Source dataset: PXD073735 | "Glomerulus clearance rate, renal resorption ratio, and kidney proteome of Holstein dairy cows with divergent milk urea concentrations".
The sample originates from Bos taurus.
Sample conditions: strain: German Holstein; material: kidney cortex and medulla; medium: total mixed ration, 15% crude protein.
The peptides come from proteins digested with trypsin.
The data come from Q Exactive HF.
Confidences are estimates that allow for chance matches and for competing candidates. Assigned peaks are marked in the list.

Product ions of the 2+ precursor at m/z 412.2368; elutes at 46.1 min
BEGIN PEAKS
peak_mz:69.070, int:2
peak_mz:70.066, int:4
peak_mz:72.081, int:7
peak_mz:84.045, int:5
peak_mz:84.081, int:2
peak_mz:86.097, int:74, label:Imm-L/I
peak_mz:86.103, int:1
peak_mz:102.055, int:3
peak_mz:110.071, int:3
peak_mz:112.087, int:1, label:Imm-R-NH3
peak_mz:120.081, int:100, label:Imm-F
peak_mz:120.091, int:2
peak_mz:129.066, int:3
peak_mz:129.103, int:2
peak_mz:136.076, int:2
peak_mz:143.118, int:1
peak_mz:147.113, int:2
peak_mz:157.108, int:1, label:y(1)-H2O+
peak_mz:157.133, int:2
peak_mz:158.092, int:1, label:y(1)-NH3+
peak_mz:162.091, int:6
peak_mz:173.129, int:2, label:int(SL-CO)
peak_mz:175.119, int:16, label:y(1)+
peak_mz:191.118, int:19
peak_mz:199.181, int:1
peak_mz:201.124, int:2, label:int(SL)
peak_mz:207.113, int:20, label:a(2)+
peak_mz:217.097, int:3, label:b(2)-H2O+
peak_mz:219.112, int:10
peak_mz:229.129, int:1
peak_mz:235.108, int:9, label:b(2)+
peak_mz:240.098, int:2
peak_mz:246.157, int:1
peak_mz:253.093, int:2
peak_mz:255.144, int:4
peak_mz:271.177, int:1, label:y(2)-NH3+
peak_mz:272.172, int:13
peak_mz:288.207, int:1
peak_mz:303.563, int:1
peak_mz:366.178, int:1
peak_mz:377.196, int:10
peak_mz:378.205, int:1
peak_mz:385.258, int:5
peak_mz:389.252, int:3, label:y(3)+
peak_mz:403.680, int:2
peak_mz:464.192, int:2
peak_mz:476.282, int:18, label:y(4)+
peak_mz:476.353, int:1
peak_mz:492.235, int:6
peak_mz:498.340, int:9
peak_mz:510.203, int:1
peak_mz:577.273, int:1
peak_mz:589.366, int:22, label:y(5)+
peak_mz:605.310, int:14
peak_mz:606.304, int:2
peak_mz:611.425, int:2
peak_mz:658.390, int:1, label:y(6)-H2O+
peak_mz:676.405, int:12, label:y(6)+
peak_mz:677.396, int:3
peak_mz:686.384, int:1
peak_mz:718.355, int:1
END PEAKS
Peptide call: FSLSTLR - secure, 99%
Modifications: none
Explained intensity: 64%
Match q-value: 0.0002
Precursor neutral mass: 822.459 Da
Residues the ladder does not order: T5-L6